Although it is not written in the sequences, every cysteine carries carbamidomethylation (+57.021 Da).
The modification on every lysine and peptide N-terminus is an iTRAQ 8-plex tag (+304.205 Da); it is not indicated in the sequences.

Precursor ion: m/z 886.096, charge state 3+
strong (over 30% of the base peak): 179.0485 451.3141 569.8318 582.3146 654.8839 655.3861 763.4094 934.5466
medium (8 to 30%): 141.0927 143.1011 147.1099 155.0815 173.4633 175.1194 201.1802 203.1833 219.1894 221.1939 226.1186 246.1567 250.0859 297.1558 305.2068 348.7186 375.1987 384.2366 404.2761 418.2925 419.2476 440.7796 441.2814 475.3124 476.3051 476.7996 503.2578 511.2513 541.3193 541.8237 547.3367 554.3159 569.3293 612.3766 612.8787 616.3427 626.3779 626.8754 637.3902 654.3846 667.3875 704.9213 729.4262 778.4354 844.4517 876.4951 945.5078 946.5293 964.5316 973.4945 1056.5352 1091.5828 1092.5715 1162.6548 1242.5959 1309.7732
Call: LETDISQMQGEM[+15.9949]EDILQEAR, probability 60% or LETDISQM[+15.9949]QGEMEDILQEAR, probability 35%
Measured neutral mass: 2655.266 Da
Peak labels (top candidate): [(175.1194, "y1"), (246.1567, "y2"), (375.1987, "y3"), (418.2925, "b1"), (503.2578, "y4"), (547.3367, "b2"), (616.3427, "y5"), (729.4262, "y6"), (763.4094, "b4"), (844.4517, "y7"), (876.4951, "b5"), (945.5078, "b6-H2O"), (973.4945, "y8"), (1056.5352, "y9-CH4SO"), (1091.5828, "b7"), (1242.5959, "y11-CH4SO")]

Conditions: The biological source of the sample is Sus scrofa domesticus. Conditions of this sample: run type: fraction series; strain: Duroc x Landrace x Large White crossbred; material: longissimus dorsi skeletal muscle; multiplexed diets: control (1.31% lysine), lysine deficiency (0.83% lysine), lysine rescue, pooled reference; fraction: 10. Proteolysis: trypsin. Tandem mass spectra were obtained on Orbitrap Fusion by means of HCD fragmentation.